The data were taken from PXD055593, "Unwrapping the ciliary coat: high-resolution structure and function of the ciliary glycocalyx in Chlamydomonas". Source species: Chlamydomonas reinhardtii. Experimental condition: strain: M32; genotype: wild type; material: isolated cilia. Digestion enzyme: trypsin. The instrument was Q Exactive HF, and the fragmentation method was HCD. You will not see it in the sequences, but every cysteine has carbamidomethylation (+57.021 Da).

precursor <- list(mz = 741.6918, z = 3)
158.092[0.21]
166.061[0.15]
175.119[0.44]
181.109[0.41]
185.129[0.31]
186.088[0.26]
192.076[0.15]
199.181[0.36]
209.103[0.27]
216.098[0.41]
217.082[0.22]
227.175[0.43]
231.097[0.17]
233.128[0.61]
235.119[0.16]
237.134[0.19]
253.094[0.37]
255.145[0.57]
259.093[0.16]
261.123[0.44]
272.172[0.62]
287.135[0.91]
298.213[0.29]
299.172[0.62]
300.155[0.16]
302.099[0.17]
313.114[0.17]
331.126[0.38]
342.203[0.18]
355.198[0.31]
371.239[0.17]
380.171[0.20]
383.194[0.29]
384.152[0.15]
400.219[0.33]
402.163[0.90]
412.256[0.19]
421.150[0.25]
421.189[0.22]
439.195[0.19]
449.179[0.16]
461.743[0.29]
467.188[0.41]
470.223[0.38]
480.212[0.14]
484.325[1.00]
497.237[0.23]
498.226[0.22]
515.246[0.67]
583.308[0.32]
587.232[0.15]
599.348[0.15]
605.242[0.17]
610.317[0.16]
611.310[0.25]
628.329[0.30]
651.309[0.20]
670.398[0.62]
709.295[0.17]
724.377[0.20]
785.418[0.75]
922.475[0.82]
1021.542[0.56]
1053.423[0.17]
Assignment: EEAHPYCTTIVHDADLVPR
Confidence: 0.99
Explained intensity: 33%
Cleavages seen: 10 of 18
Source protein: Fungal lipase-type domain-containing protein (CHLRE_09g390615v5, A0A2K3DE56)
Protein positions: 317-335
Protein's organism: Chlamydomonas reinhardtii
Measured neutral mass: 2222.054 Da
Peptide ends: one end was not made by the enzyme
Residues the ladder does not order: A3-H4, P5-I10, D13-A14
Annotated peaks:
158.092[0.21] y1-NH3+
166.061[0.15] ?
175.119[0.44] y1+
181.109[0.41] ?
185.129[0.31] ?
186.088[0.26] ?
192.076[0.15] ?
199.181[0.36] ?
209.103[0.27] ?
216.098[0.41] ?
217.082[0.22] ?
227.175[0.43] ?
231.097[0.17] a2+
233.128[0.61] ?
235.119[0.16] ?
237.134[0.19] ?
253.094[0.37] ?
255.145[0.57] y2-NH3+
259.093[0.16] b2+
261.123[0.44] ?
272.172[0.62] y2+
287.135[0.91] ?
298.213[0.29] ?
299.172[0.62] ?
300.155[0.16] int(ADL)
302.099[0.17] int(DAD)
313.114[0.17] ?
331.126[0.38] ?
342.203[0.18] ?
355.198[0.31] ?
371.239[0.17] y3+
380.171[0.20] ?
383.194[0.29] ?
384.152[0.15] ?
400.219[0.33] ?
402.163[0.90] ?
412.256[0.19] ?
421.150[0.25] ?
421.189[0.22] ?
439.195[0.19] a4+
449.179[0.16] b4-H2O+
461.743[0.29] y8++
467.188[0.41] b4+
470.223[0.38] ?
480.212[0.14] ?
484.325[1.00] y4+
497.237[0.23] ?
498.226[0.22] ?
515.246[0.67] ?
583.308[0.32] ?
587.232[0.15] ?
599.348[0.15] y5+
605.242[0.17] ?
610.317[0.16] ?
611.310[0.25] ?
628.329[0.30] ?
651.309[0.20] ?
670.398[0.62] ?
709.295[0.17] b6-H2O+
724.377[0.20] ?
785.418[0.75] y7+
922.475[0.82] y8+
1021.542[0.56] y9+
1053.423[0.17] ?